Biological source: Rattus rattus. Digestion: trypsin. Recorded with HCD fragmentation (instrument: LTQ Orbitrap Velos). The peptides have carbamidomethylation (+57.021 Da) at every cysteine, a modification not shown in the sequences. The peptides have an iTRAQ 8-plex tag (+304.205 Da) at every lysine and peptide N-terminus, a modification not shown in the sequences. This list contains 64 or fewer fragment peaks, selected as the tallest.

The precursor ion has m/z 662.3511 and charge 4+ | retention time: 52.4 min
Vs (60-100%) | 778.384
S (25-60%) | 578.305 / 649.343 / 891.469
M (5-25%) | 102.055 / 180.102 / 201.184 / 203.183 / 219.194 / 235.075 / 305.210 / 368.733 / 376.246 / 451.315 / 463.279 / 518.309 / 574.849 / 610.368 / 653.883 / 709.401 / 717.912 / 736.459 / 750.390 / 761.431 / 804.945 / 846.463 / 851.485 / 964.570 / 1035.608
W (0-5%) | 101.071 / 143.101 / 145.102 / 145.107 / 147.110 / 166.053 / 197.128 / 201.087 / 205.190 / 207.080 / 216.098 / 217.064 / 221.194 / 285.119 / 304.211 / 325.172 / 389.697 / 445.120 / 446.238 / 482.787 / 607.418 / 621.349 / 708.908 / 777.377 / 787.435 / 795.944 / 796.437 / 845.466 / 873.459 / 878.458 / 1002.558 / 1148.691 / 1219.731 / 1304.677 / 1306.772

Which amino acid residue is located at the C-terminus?
Lysine, written K.

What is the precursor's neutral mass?
It comes to 2645.375 Da, via (m/z − 1.00728) × 4.

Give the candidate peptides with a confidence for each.
ASDAEIM(+15.99)SSQSALALDERK (prob. 0.99)

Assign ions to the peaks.
b5 = 778.384 | b3 = 578.305 | b4 = 649.343 | b6 = 891.469 | y3++ = 368.733 | y9++ = 653.883 | y12++ = 804.945 | b1 = 376.246 | y3 = 736.459 | y6 = 1035.608 | a5 = 750.390 | y8++ = 610.368 | y7++ = 574.849 | y10++ = 717.912 | y6++ = 518.309 | y10-NH3++ = 709.401 | y11++ = 761.431 | y13-CH4SO++ = 846.463 | imm E = 102.055 | y5 = 964.570 | M(+15.99)S internal = 235.075 | y1 = 451.315 | y4 = 851.485 | b2 = 463.279 | cleaved tag = 305.210 | y7 = 1148.691 | M(+15.99)S-H2O internal = 217.064 | SQ internal = 216.098 | y13++ = 878.458 | b6-H2O = 873.459 | y9 = 1306.772 | y2++ = 304.211 | y12-NH3++ = 796.437 | y2 = 607.418 | imm Q = 101.071 | AE internal = 201.087 | y8 = 1219.731 | y5++ = 482.787 | a4 = 621.349 | y12-H2O++ = 795.944 | M(+15.99)S-CO internal = 207.080 | y10-H2O++ = 708.908